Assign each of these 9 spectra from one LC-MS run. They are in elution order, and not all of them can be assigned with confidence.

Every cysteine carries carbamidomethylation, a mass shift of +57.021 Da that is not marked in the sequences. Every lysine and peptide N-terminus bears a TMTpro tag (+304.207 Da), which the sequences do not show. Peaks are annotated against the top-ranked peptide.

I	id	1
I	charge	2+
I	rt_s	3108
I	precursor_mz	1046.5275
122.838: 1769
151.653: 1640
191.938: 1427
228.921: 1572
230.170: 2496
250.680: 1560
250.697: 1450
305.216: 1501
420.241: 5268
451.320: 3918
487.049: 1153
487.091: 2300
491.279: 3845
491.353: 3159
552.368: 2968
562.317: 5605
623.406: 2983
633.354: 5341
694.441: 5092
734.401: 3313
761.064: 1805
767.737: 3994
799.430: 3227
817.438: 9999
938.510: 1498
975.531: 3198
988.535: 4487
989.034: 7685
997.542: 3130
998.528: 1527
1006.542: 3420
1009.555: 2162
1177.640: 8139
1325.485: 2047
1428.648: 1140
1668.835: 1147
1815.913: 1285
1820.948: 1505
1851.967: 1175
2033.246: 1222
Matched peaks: whole tag 305.216, b1 420.241, y1 451.320, b2 491.279, y2 552.368, b3 562.317, y3 623.406, b4 633.354, y4 694.441, b5 734.401, b6-98 817.438, y6 938.510, p-98^2+ 997.542, y7 1009.555, y9 1177.640
Call: DAAATT(ph)PAAEDAATK
ID confidence: 0.98
Close rivals: none
Share of listed intensity explained: 53% | Bond coverage: 12 of 14 | From protein: Neuromodulin (Gap43, P06837) | Position in protein: 167-181

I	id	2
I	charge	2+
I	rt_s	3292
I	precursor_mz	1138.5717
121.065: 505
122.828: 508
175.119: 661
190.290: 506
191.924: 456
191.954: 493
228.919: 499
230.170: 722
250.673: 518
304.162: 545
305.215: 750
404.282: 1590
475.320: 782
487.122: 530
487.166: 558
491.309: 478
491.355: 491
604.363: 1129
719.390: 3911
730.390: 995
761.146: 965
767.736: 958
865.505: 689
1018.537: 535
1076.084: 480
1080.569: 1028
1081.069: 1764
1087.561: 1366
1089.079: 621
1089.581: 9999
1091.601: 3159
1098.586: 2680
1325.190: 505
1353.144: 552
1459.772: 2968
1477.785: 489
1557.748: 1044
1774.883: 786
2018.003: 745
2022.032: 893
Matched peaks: y1 175.119, y2 304.162, whole tag 305.215, b1 404.282, b2 475.320, b3 604.363, b4 719.390, y10-98^2+ 730.390, y4 865.505, b7 1018.537, b8-98 1087.561, p-98^2+ 1089.581, y6 1091.601, y10-98 1459.772, y10 1557.748, y13-98 1774.883
Call: VAEN(deam)GLES(ph)PEKEER
ID confidence: 0.90
Close rivals: none
Share of listed intensity explained: 63% | Bond coverage: 9 of 13 | From protein: Serine/threonine-protein kinase LMTK3 (Lmtk3, Q5XJV6) | Position in protein: 940-953

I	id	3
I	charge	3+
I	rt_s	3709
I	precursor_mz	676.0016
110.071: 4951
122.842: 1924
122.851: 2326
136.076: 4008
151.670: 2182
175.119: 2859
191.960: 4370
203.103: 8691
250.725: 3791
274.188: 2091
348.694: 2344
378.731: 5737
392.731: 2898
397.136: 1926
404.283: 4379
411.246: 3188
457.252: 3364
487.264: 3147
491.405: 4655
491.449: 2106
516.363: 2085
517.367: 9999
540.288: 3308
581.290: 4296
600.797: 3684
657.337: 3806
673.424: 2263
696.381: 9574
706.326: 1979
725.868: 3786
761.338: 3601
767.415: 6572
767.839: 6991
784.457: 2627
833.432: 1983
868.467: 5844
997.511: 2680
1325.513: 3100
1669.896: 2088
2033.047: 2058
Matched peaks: H immonium 110.071, y1 175.119, y2 274.188, y6^2+ 348.694, b1 404.283, y3 411.246, b2 517.367, y4 540.288, b4-98 673.424, y6 696.381, y13-98^2+ 706.326, y7 767.415, y8 868.467, y9 997.511
Call: VLSS(ph)EEETAGVEHVR
ID confidence: 0.60
Close rivals: VLS(ph)SEEETAGVEHVR [0.35]
These differ only in where the modification sits.
From protein: Receptor-type tyrosine-protein phosphatase N2 (Ptprn2, P80560) | Position in protein: 420-434

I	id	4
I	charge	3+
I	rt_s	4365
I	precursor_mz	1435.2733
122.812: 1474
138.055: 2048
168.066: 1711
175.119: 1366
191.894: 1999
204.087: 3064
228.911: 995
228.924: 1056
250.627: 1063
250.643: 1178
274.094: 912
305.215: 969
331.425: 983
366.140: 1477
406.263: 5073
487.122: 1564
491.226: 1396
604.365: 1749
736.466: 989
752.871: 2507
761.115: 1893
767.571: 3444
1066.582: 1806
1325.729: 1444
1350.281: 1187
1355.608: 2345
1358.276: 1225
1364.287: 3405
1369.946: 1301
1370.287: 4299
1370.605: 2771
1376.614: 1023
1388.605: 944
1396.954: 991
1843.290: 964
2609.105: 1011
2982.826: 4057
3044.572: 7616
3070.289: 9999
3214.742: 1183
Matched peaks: y1 175.119, whole tag 305.215, b1 406.263, b3 604.365, y3 736.466, y10^2+ 752.871, y6 1066.582
Call: TPTPLMANDS(ph)TETS(ph)EAGEEEEDHEGDSENKER as its M+1 isotope
ID confidence: 0.15
Close rivals: TPTPLMANDS(ph)TET(ph)SEAGEEEEDHEGDSENKER as its M+1 isotope [0.10]; TPTPLMANDS(ph)T(ph)ETSEAGEEEEDHEGDSENKER as its M+1 isotope [0.10]; something unlisted [0.65]
These differ only in where the modification sits.

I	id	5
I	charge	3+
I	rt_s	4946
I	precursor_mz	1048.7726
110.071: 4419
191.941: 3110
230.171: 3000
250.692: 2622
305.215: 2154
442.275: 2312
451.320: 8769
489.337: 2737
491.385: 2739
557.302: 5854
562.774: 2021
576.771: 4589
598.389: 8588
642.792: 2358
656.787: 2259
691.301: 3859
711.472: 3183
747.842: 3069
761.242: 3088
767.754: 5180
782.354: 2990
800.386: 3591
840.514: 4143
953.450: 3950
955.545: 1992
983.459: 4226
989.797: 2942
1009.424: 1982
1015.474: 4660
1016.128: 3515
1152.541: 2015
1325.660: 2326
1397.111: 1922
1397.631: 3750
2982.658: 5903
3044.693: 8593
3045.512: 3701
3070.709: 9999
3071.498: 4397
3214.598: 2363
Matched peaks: H immonium 110.071, whole tag 305.215, b1 442.275, y1 451.320, b2 557.302, y2 598.389, y3 711.472, b4 800.386, y4 840.514, y5 955.545, p-98^3+ 1016.128
Call: HN(deam)QDS(ph)QHCS(ph)LSGDEEDELFK
ID confidence: 0.90
Close rivals: none
Share of listed intensity explained: 31% | Bond coverage: 8 of 19 | From protein: FK506-binding protein 15 (Fkbp15, Q6P9Q6) | Position in protein: 1149-1168

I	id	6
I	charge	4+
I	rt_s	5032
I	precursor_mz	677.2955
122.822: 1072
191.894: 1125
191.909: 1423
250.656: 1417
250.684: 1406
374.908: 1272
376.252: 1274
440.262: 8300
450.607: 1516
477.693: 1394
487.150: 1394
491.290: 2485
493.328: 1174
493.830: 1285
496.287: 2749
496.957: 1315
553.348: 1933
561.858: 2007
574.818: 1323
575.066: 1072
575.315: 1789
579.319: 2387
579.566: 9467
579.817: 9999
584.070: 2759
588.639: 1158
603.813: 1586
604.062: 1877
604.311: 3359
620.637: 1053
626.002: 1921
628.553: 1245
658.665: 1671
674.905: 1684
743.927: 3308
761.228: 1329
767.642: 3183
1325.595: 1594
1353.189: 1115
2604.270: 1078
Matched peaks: y7^3+ 374.908, b1 376.252, y4 440.262, y6^2+ 493.328, y6^2+ iso1 493.830, y5 553.348, y7^2+ 561.858, y9^2+ 674.905
Call: AQS(ph)GT(ph)DS(ph)S(ph)PEHKIPAPR
ID confidence: 0.85
Close rivals: something unlisted [0.15]
Share of listed intensity explained: 21% | Bond coverage: 6 of 16 | From protein: Serine/arginine repetitive matrix protein 2 (Srrm2, Q8BTI8) | Position in protein: 1570-1586

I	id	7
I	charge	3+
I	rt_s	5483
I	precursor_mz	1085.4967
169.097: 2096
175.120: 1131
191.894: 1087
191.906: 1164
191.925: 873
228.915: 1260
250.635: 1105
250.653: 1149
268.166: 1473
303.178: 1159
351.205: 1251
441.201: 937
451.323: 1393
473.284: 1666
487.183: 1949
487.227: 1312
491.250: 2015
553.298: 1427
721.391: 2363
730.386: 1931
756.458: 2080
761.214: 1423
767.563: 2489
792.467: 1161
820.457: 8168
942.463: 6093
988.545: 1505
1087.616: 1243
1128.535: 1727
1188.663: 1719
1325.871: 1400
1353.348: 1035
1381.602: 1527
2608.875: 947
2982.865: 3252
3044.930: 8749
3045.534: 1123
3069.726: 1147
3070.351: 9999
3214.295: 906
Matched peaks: y1 175.120, int PAV 268.166, y2 303.178, int PVDE 441.201, y4 473.284, b2 553.298, b4 721.391, y6 730.386, b5-64 756.458, a5 792.467, b5 820.457, y8 942.463, b7 988.545, b8 1087.616, y10 1128.535, b9 1188.663
Call: M(ox)TPAVPAVTPVDEESS(ph)DGEPDQEAVQR
ID confidence: 0.45
Close rivals: M(ox)TPAVPAVTPVDEES(ph)SDGEPDQEAVQR [0.45]; something unlisted [0.10]
These differ only in where the modification sits.
From protein: Serine/threonine-protein kinase SIK3 (Sik3, Q6P4S6) | Position in protein: 577-603

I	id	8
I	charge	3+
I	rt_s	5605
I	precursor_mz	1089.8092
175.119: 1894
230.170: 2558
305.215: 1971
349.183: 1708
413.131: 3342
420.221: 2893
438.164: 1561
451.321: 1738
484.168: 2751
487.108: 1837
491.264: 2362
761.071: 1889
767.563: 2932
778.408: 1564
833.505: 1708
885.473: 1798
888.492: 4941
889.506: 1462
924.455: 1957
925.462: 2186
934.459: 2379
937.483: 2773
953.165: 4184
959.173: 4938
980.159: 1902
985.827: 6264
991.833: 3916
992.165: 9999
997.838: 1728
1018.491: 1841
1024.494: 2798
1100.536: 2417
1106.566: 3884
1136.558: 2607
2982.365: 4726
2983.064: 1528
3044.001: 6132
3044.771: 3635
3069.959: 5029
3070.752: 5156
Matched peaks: y1 175.119, whole tag 305.215, y3 349.183, y4 420.221, y8 778.408, b6 924.455, b6 iso1 925.462, y10-98 934.459, b12-98^2+ 937.483, b8-98 1106.566
Call: SNSTETLS(ph)PAKS(ph)PS(ph)SS(ph)TGSIASSR
ID confidence: 0.40
Close rivals: SNSTETLS(ph)PAKS(ph)PS(ph)S(ph)STGSIASSR [0.20]; S(ph)NSTETLSPAKS(ph)PS(ph)S(ph)STGSIASSR [0.10]; SNS(ph)TETLSPAKS(ph)PS(ph)S(ph)STGSIASSR [0.05]; something unlisted [0.25]
These differ only in where the modification sits.

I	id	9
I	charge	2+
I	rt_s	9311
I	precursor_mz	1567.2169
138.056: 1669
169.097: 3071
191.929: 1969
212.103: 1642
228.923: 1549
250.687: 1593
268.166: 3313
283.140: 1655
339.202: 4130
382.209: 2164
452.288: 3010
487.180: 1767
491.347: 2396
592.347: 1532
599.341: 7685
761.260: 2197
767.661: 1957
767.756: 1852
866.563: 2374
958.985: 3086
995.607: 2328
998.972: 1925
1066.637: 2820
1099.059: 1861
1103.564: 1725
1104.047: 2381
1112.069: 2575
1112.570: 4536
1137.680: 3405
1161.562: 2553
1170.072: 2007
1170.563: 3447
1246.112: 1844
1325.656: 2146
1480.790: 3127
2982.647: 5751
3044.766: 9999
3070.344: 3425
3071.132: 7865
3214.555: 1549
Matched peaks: y6 599.341, b2 866.563, b3 995.607, b4 1066.637, b5 1137.680, b9 1480.790
Call: EKEAAGGNDS(ph)S(ph)GATS(ph)PINPAVALE
ID confidence: 0.40
Close rivals: EKEAAGGNDS(ph)SGAT(ph)S(ph)PINPAVALE [0.25]; EKEAAGGNDSS(ph)GAT(ph)S(ph)PINPAVALE [0.20]; EKEAAGGNDS(ph)S(ph)GAT(ph)SPINPAVALE [0.05]
These differ only in where the modification sits.
From protein: Neural cell adhesion molecule L1 (L1cam, P11627) | Position in protein: 1237-1260

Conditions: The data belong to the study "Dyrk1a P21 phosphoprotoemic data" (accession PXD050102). The sample was prepared from Mus musculus. Sample details: material: whole brain; time: postnatal day 21; extract: phosphopeptide immunoaffinity enrichment. Enzyme used for proteolysis: trypsin. Which instrument and fragmentation? Orbitrap Fusion and HCD.